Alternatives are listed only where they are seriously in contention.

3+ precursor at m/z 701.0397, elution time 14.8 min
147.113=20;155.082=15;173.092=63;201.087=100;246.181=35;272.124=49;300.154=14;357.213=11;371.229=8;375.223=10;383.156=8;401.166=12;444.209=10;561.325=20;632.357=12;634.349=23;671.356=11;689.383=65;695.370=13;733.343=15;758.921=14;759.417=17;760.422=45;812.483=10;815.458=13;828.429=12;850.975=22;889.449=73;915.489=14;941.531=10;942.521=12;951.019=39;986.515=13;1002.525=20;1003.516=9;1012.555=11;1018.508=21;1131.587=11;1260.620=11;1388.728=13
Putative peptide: AEAEALKKELEEAGASVEVK (0.99)
Chemical formula: C90H153N23O34 | Precursor mass error: +1.1 ppm | Explained intensity: 75% | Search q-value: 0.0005 | Observed mass: 2100.097 Da | Order not fixed by the main ion series: A1-E2, S16-V17
Peak assignments:
y1: 147.113
a2: 173.092
b2: 201.087
y2: 246.181
b3: 272.124
y3-H2O: 357.213
int. KEL: 371.229
y3: 375.223
b4-H2O: 383.156
b4: 401.166
y5: 561.325
y6: 632.357
y18 3+: 634.349
b12 2+: 671.356
y7: 689.383
p-NH3 3+: 695.370
y14 2+: 758.921
y14 2+ 13C: 759.417
y8: 760.422
y15 2+: 815.458
y16 2+: 850.975
y17 2+: 915.489
y18 2+: 951.019
y10: 1018.508
y11: 1131.587
y12: 1260.620
y13: 1388.728

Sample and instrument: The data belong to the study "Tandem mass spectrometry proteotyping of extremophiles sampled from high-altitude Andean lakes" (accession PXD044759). Sample conditions: organism: unclassified Chromatiaceae bacterium; strain: isolate SS13; material: cells. Peptides were produced with trypsin as the protease. MS instrument: Q Exactive HF.